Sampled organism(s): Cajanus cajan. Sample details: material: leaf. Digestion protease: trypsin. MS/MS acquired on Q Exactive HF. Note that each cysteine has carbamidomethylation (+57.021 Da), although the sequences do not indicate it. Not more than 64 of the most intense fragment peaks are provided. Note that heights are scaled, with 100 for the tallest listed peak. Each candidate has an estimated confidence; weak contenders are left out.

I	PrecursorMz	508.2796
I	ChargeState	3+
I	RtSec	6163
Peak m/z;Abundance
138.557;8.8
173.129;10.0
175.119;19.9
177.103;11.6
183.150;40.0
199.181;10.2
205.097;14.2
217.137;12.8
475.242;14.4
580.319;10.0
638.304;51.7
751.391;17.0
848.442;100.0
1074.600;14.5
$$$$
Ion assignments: 175.119 [y1], 475.242 [y3], 638.304 [y4], 751.391 [y5], 848.442 [y6], 1074.600 [y8], 205.097 [b2], 177.103 [a2]
Possible peptides: {"FGMILLPIYYHR": "99%"}
Modifications: none
Precursor error: +0.2 ppm
Bonds covered: 7 of 11
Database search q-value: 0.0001
Protein: O-acyltransferase WSD1 (KK1_033374, A0A151RRD8)
Position in protein: 298-309
Species: Cajanus cajan
Neutral mass: 1521.817 Da
Order taken from the database: F1-G2, M3-I4, Y10-H11